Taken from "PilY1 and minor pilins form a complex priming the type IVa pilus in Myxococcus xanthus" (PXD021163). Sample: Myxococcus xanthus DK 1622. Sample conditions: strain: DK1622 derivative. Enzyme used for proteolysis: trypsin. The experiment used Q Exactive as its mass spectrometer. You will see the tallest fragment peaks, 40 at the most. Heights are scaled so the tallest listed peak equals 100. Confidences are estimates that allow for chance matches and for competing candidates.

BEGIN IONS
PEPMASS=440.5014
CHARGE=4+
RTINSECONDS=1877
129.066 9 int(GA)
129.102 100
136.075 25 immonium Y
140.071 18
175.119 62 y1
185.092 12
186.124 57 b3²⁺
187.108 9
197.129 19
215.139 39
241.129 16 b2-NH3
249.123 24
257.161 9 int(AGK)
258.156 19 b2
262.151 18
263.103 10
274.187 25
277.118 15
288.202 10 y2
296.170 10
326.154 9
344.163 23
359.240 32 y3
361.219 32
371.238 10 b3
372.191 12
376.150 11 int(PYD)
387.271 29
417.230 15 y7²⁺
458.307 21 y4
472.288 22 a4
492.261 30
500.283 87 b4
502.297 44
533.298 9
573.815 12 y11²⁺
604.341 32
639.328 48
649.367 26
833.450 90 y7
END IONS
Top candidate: TRLELGAGKPYDVAIR 99%
Mods: none; Chemical formula: C78H131N23O23; Precursor mass error: -1.3 ppm; Matched intensity: 46%; Bonds covered: 9 of 15; Protein match: Membrane protein (MXAN_6520, Q1CY80); Species: Myxococcus xanthus